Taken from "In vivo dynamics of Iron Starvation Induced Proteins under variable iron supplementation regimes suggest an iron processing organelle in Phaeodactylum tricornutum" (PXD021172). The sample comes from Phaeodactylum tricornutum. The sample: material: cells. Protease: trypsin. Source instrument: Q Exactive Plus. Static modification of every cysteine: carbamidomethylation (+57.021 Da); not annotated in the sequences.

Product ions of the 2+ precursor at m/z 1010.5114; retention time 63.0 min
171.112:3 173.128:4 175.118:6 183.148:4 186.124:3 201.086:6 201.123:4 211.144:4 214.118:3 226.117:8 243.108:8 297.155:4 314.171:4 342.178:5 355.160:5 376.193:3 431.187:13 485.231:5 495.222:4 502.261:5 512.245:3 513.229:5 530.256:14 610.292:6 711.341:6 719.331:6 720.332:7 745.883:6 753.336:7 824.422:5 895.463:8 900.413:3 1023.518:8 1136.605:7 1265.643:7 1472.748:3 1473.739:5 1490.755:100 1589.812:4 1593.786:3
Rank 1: TSQNVPQELQALTSFSGGR - 0.99
Mods: none | Molecular formula: C85H138N26O31 | Share of listed intensity explained: 78% | Cleavages seen: 11 of 18 | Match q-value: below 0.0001 | Organism: Phaeodactylum tricornutum | Neutral mass: 2019.008 Da | Order not fixed by the main ion series: T1-N4, P6-Q7, S14-F15, S16-G18
Fragment assignments:
171.112 3 ?
173.128 4 ?
175.118 6 y1
183.148 4 ?
186.124 3 NV-CO internal
201.086 6 ?
201.123 4 ?
211.144 4 ?
214.118 3 NV internal
226.117 8 PQ internal
243.108 8 QN internal
297.155 4 ?
314.171 4 ?
342.178 5 QNV internal
355.160 5 PQE internal
376.193 3 y4
431.187 13 b4
485.231 5 ?
495.222 4 ?
502.261 5 a5
512.245 3 b5-H2O
513.229 5 b5-NH3
530.256 14 b5
610.292 6 y6
711.341 6 y7
719.331 6 ?
720.332 7 ?
745.883 6 y14(2+)
753.336 7 ?
824.422 5 y8
895.463 8 y9
900.413 3 ?
1023.518 8 y10
1136.605 7 y11
1265.643 7 y12
1472.748 3 y14-H2O
1473.739 5 y14-NH3
1490.755 100 y14
1589.812 4 y15
1593.786 3 ?